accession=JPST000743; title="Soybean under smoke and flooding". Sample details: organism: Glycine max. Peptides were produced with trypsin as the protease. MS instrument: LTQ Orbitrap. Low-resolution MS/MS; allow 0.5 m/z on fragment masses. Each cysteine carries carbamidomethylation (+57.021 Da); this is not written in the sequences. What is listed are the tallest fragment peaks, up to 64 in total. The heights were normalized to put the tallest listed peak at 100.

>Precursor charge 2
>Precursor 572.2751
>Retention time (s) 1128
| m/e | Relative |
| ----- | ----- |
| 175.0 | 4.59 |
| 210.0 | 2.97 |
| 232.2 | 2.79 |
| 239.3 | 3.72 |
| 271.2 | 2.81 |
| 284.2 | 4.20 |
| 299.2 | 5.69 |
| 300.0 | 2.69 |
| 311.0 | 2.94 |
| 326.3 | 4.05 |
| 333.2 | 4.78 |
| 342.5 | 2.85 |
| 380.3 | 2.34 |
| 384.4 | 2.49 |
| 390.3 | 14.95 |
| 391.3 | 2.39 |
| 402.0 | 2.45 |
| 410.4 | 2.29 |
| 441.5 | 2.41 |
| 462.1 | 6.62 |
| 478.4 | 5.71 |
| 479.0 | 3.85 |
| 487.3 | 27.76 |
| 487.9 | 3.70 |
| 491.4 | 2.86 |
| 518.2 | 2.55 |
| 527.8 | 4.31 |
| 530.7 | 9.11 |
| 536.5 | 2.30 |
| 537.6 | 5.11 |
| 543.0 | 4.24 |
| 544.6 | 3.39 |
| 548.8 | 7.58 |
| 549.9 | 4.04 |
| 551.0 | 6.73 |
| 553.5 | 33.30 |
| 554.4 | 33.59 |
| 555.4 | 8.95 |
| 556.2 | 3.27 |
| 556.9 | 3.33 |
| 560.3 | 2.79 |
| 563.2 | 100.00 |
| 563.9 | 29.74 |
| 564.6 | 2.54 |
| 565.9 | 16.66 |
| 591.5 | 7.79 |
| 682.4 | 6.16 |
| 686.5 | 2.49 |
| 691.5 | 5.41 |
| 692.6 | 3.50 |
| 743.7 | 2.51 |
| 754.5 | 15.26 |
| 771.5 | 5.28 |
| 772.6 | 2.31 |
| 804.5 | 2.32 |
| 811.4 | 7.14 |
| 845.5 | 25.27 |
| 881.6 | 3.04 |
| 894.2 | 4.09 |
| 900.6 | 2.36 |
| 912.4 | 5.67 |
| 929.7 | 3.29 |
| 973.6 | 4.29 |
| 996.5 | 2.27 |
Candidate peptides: {"GIQYEYGTGR": "99%"}
Modifications: none | Backbone bonds with an ion: 7 of 9 | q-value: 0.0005 | Neutral mass: 1142.536 Da
Peak annotations: precursor-H2O++ 563.2; y5 553.5; y8++ 487.3; y7 845.5; b6 754.5; y4 390.3; b5 591.5; b7 811.4; y6 682.4; b3 299.2; b8 912.4; y3 333.2; a3 271.2; y2 232.2; y4 13C 391.3